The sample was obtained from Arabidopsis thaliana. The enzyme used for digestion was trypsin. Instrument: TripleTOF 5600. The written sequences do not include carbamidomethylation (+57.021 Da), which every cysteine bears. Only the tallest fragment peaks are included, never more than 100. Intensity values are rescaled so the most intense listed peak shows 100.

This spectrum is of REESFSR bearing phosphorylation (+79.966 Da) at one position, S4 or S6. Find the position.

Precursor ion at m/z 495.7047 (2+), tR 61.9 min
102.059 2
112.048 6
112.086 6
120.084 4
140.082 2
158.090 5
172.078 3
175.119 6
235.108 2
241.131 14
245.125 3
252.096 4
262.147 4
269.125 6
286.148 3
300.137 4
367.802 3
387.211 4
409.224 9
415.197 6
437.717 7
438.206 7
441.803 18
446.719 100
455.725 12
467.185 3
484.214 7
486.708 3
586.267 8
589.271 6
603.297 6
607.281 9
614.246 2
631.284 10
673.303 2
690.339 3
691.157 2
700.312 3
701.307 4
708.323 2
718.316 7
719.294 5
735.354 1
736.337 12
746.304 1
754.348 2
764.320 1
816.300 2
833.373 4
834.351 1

Judged by y2 at 262.147 and y3 at 409.224, the fit is to S4 and not to S6. The answer is S4, corresponding to REES[Phospho]FSR.

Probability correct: 99%
Annotation: 112.086 is imm. R-NH3; 120.084 is imm. F; 158.090 is y1-NH3; 175.119 is y1; 235.108 is internal FS; 245.125 is y2-NH3; 262.147 is y2; 269.125 is b2-NH3; 286.148 is b2; 409.224 is y3; 415.197 is b3; 446.719 is parent-H3PO4++; 484.214 is b4-H3PO4; 486.708 is parent-H2O++; 607.281 is y5-H3PO4; 631.284 is b5-H3PO4; 718.316 is b6-H3PO4; 736.337 is y6-H3PO4; 816.300 is b6